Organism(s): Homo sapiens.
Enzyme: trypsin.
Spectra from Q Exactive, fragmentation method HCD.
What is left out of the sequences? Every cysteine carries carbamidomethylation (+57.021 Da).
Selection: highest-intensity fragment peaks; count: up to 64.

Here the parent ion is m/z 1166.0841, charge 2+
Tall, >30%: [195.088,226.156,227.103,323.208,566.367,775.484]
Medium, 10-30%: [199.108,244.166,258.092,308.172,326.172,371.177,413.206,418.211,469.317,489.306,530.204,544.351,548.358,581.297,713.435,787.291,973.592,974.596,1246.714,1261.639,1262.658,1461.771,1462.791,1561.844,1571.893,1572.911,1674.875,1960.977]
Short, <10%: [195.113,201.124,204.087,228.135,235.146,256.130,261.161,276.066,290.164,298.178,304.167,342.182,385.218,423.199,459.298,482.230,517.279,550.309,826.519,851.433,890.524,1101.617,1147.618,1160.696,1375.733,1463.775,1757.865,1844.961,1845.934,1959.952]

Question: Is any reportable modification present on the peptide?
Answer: Reportable modification: yes; oxidation on M6.

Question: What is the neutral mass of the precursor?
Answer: From (m/z − 1.00728) × 2 we get 2330.154 Da.

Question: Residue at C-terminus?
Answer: Arginine, written R.

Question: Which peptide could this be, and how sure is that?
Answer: GHLDSM[+15.9949]NVSLNQEDLNLLFR, probability 90%

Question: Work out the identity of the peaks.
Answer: 548.36 is y4, 775.48 is y6, 890.52 is y7, 1147.62 is y9, 1261.64 is y10, 1461.77 is y12, 1674.88 is y14, 195.09 is b2, 308.17 is b3, 423.20 is b4, 1844.96 is y16-CH4SO, 290.16 is b3-H2O

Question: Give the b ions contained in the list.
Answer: b2, b3 and b4.

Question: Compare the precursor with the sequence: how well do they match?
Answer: Expected m/z 1166.0735; deviation +9.1 ppm.

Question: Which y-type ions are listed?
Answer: y4, y6, y7, y9, y10, y12 and y14.